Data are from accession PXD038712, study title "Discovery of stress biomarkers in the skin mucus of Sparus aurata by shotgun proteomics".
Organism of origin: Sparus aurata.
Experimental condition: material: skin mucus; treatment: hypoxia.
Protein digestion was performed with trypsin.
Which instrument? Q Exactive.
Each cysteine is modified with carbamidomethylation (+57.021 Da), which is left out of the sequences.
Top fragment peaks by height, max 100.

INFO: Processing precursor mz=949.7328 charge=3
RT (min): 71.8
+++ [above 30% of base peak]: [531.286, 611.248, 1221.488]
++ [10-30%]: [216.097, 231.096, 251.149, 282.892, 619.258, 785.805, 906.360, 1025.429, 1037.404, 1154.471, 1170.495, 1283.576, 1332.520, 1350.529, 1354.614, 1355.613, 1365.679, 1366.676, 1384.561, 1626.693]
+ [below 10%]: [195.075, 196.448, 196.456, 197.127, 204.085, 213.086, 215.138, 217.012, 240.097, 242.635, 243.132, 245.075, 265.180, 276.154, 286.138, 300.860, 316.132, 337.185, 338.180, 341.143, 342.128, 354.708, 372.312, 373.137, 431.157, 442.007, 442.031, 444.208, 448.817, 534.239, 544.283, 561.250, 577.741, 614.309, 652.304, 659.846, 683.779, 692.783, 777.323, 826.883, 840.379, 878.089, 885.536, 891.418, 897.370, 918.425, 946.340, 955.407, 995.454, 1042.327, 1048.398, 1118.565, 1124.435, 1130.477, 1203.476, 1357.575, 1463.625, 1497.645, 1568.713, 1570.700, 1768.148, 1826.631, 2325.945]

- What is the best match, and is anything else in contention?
  1. LHSPSMDEQETELEPSMEQDEEEK [99%]

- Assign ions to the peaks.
  int(ET-H2O) at 213.09, int(EL-CO) at 215.14, int(ET) at 231.10, int(EL) at 243.13, int(DE) at 245.08, b2 at 251.15, y2 at 276.15, y5-H2O++ at 316.13, b3 at 338.18, int(PSMD) at 431.16, y4 at 534.24, b10++ at 577.74, y10++ at 611.25, b11-H2O++ at 619.26, b12-H2O++ at 683.78, b12++ at 692.78, y6 at 777.32, b8 at 897.37, y7 at 906.36, b9 at 1025.43, y8 at 1037.40, y9 at 1124.44, b10 at 1154.47, y10-H2O at 1203.48, y10 at 1221.49, y11-H2O at 1332.52, y11 at 1350.53, b12 at 1384.56, y12 at 1463.63, b13 at 1497.65, b14 at 1626.69

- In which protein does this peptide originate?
  Erythrocyte membrane protein band 4.1 like 1 (EPB41L1, A0A671Z3M3), residues 416 to 439.

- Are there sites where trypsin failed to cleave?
  Missed cleavages: none.